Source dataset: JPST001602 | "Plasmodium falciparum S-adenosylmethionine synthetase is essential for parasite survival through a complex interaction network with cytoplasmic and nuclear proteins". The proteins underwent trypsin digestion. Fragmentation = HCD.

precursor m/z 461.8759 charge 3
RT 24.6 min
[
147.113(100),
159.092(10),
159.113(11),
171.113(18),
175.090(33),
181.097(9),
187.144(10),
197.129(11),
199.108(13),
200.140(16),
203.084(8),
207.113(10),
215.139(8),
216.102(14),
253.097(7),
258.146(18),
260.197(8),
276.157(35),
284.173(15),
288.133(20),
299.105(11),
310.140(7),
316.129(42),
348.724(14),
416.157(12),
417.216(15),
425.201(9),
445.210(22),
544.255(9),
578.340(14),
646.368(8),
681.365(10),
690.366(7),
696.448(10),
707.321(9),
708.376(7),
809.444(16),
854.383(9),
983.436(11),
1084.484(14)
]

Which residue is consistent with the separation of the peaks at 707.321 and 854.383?
The gap equals 147.062 and corresponds to phenylalanine (F), which has a residue mass of 147.068.

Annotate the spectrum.
mz,ion
147.113,y1
175.090,a2
203.084,b2
284.173,y2
544.255,y4
707.321,y5
854.383,y6
983.436,y7
1084.484,y8

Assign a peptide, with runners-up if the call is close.
1. MAPTEFYEMHK, very strong

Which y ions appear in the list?
y1, y2, y4, y5, y6, y7 and y8.

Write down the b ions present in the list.
b2.

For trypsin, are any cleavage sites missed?
Count: 0.

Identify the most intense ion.
mz=147.113; ion=y1; description=the last residue (K), charge 1+